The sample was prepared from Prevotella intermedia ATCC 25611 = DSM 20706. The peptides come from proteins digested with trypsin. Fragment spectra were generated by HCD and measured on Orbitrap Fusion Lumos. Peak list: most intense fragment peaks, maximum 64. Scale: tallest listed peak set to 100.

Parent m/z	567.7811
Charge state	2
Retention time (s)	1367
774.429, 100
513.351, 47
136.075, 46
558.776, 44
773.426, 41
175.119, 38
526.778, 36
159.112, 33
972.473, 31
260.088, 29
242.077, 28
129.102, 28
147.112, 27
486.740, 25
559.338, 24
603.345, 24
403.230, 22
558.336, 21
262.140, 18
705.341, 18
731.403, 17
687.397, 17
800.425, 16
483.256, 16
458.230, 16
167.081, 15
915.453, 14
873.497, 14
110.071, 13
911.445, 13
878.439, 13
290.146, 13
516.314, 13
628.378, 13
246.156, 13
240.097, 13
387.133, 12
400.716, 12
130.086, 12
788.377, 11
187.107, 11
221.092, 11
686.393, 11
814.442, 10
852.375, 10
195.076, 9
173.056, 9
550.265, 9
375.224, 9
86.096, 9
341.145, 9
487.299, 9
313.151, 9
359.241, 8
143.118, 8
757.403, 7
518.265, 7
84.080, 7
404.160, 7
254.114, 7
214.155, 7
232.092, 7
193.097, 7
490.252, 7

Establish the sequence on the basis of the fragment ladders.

Given a precursor m/z of 567.7811 and a charge of 2+, the neutral mass equals 1133.548 Da.

y series read C-terminus first; origin at water plus a proton (19.018):
y1 175.119: +156.101 = R
y2 290.146: +115.027 = D
y3 403.230: +113.084 = L/I
y4 516.314: +113.084 = L/I
y5 603.345: +87.031 = S
y6 731.403: +128.058 = Q
y7 878.439: +147.036 = M(+15.99)
MH+ exceeds the last y ion by 256.12, corresponding to perhaps Q + Q

So far the sequence reads [256.12]M[Oxidation]QSLLDR, with masses in place of the unread parts. Leu and Ile weigh the same, so both are written L.

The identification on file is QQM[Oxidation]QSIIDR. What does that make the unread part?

Gap 256.12 -> QQ (256.117)
The peptide's calculated mass is 1133.550 Da.

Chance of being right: 99%
Peaks accounted for: 175.119 y1 +R | 290.146 y2 +D | 403.230 y3 +I | 516.314 y4 +I | 603.345 y5 +S | 731.403 y6 +Q | 878.439 y7 +M[Oxidation] | 404.160 b3 +QQM[Oxidation] | 814.442 y7-CH4SO | 240.097 b2-NH3 | 387.133 b3-NH3 | 558.776 prec-H2O^2 | 86.096 Imm-L/I